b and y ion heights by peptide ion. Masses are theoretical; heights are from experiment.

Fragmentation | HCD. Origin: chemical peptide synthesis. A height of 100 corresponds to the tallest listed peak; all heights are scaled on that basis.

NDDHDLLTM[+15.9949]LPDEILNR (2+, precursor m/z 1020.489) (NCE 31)
175.119,14 <y1>
289.162,10 <y2>
402.246,14 <y3>
482.163,31 <b4>
515.330,17 <y4>
597.190,100 <b5>
644.373,37 <y5>
710.274,62 <b6>
823.358,50 <b7>
848.440,15 <y14 2+>
856.452,100 <y7>
924.406,22 <b8>
969.536,42 <y8>
1116.572,16 <y9>
1184.525,11 <b10>
1217.620,38 <y10>
1330.703,26 <y11>
1443.788,12 <y12>
1558.815,17 <y13>

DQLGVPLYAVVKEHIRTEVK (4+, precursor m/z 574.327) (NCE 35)
147.113,22 <y1>
244.093,100 <b2>
246.181,16 <y2>
249.157,3 <y6 3+>
357.177,7 <b3>
414.198,4 <b4>
441.761,3 <y7 2+>
470.281,1 <y12 3+>
476.271,2 <y4>
506.283,3 <y8 2+>
513.267,3 <b5>
524.635,4 <y13 3+>
562.330,3 <y14 3+>
570.330,10 <y9 2+>
594.681,89 <y15 3+>
619.864,10 <y10 2+>
627.703,2 <y16 3+>
632.373,4 <y5>
669.399,11 <y11 2+>
704.917,21 <y12 2+>
723.404,1 <b7>
745.457,2 <y6>
786.449,43 <y13 2+>
842.991,14 <y14 2+>
882.516,4 <y7>
891.517,38 <y15 2+>
969.562,2 <y17 2+>
1011.558,4 <y8>
1139.653,2 <y9>

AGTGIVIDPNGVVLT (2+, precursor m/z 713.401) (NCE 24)
120.066,9 <y1>
230.114,2 <b3>
233.150,77 <y2>
287.135,7 <b4>
332.218,11 <y3>
400.219,28 <b5>
499.287,28 <b6>
612.372,23 <b7>
699.404,17 <y7>
727.398,25 <b8>
814.430,21 <y8>
824.451,2 <b9>
927.515,4 <y9>
938.494,3 <b10>
995.516,29 <b11>
1026.583,7 <y10>
1094.584,77 <b12>
1193.652,100 <b13>
1306.737,3 <b14>